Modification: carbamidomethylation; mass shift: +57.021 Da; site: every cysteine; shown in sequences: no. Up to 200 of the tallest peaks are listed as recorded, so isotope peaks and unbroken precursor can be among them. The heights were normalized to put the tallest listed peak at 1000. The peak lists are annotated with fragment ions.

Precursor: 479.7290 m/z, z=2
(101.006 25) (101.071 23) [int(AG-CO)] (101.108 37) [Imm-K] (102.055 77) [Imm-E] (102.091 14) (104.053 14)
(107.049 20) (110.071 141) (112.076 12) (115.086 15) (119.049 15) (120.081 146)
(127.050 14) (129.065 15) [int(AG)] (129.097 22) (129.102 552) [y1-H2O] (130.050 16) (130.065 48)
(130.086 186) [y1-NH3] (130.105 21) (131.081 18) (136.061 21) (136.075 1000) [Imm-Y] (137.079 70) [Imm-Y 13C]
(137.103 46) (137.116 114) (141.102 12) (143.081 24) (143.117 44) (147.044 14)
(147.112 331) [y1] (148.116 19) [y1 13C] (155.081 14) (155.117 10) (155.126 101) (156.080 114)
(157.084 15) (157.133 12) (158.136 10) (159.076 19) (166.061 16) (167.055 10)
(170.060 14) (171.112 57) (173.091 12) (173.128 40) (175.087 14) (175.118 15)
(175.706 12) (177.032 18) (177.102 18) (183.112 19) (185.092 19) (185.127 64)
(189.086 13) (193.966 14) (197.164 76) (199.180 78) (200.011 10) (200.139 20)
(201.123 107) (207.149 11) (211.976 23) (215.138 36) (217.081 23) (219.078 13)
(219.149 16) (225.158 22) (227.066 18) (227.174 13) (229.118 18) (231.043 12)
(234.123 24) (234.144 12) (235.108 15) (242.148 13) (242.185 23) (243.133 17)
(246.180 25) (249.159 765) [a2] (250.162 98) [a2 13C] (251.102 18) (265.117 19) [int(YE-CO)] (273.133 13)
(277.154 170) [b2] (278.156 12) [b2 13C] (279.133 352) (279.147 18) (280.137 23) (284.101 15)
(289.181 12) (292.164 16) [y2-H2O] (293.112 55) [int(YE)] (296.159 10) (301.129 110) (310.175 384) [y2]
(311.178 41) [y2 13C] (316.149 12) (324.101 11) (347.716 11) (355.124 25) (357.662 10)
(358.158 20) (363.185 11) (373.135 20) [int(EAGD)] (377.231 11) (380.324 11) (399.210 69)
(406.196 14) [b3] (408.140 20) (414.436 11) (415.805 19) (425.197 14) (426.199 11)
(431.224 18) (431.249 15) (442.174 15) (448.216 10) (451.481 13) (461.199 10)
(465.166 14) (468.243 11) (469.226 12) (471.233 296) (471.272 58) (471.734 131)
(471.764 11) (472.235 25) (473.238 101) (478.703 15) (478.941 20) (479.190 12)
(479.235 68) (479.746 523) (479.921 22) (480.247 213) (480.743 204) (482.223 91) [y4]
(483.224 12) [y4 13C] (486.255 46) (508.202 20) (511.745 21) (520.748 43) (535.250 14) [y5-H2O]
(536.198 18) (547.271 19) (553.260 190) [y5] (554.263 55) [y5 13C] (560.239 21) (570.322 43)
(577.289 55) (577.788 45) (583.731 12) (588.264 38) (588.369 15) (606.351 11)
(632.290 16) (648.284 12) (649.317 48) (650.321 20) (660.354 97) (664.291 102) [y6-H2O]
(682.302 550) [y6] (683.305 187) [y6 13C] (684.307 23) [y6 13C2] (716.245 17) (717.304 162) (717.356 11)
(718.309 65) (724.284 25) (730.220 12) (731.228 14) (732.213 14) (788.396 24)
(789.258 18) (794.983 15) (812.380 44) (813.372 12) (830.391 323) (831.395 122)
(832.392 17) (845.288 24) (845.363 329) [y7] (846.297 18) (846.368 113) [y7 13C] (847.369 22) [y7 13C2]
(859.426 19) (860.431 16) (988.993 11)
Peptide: LYEAGDYK
Probability: 99%
Not ruled out: -
Modifications: none; Molecular formula: C44H63N9O15; Monoisotopic mass: 957.4444 Da; Precursor error: -1.0 ppm; Matched intensity: 47%; Bond coverage: 6 of 7; Observed mass: 957.443 Da; Order not shown by the fragments: G5-D6

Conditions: Organism(s): Homo sapiens. enzyme=trypsin. MS2 fragmentation method: HCD.